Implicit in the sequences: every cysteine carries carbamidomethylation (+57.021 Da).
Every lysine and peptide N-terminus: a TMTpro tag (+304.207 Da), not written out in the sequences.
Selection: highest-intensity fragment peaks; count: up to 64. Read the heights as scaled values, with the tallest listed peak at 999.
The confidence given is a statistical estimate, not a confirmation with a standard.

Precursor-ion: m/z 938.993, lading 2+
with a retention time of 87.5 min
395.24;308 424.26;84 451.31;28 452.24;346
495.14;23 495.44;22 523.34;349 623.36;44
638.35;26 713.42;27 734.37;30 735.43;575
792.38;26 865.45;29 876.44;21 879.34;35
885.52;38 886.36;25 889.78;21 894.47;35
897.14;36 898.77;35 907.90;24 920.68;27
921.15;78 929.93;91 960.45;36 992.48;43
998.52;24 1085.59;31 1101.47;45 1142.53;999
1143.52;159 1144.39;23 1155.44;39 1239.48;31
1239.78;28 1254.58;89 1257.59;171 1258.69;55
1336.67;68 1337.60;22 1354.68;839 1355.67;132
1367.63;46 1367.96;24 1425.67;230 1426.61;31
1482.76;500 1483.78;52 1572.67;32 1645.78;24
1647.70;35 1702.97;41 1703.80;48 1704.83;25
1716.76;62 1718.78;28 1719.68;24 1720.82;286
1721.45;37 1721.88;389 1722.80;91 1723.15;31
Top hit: FAPDGSLYVLDYGR
Confidence in the match: high, 99%
Other possibilities: -
Formula: C81[13C]7H130N18[15N]2O25
Theoretical neutral mass: 1875.9692 Da
Intensity explained: 77%
Bonds covered: 13 of 13
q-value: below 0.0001
Order not fixed by the main ion series: none
Matched peaks:
395.24;308[y3] 424.26;84[a1] 451.31;28[unassigned] 452.24;346[b1]
495.14;23[unassigned] 495.44;22[a2] 523.34;349[b2] 623.36;44[y5]
638.35;26[unassigned] 713.42;27[y13 2+] 734.37;30[unassigned] 735.43;575[b4]
792.38;26[b5] 865.45;29[unassigned] 876.44;21[unassigned] 879.34;35[b6]
885.52;38[y7] 886.36;25[y7 M+1] 889.78;21[unassigned] 894.47;35[unassigned]
897.14;36[unassigned] 898.77;35[unassigned] 907.90;24[unassigned] 920.68;27[unassigned]
921.15;78[unassigned] 929.93;91[parent-H2O 2+] 960.45;36[unassigned] 992.48;43[b7]
998.52;24[y8] 1085.59;31[y9] 1101.47;45[unassigned] 1142.53;999[y10]
1143.52;159[y10 M+1] 1144.39;23[unassigned] 1155.44;39[b8] 1239.48;31[unassigned]
1239.78;28[unassigned] 1254.58;89[b9] 1257.59;171[y11] 1258.69;55[y11 M+1]
1336.67;68[y12-H2O] 1337.60;22[unassigned] 1354.68;839[y12] 1355.67;132[y12 M+1]
1367.63;46[b10] 1367.96;24[unassigned] 1425.67;230[y13] 1426.61;31[y13 M+1]
1482.76;500[b11] 1483.78;52[b11 M+1] 1572.67;32[unassigned] 1645.78;24[b12]
1647.70;35[unassigned] 1702.97;41[b13] 1703.80;48[b13 M+1] 1704.83;25[unassigned]
1716.76;62[unassigned] 1718.78;28[unassigned] 1719.68;24[unassigned] 1720.82;286[unassigned]
1721.45;37[unassigned] 1721.88;389[unassigned] 1722.80;91[unassigned] 1723.15;31[unassigned]

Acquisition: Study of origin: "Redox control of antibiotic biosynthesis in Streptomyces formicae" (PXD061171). Sample from Streptomyces formicae. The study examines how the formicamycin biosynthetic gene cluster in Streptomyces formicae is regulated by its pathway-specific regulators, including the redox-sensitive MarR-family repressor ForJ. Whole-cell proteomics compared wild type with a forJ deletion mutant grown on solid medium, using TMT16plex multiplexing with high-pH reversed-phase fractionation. Experimental condition: material: whole-cell biomass; medium: SFM agar; time: 5 days growth. Digestion: trypsin. Setup: Orbitrap Eclipse, CID. Fragment tolerance: 0.5 m/z.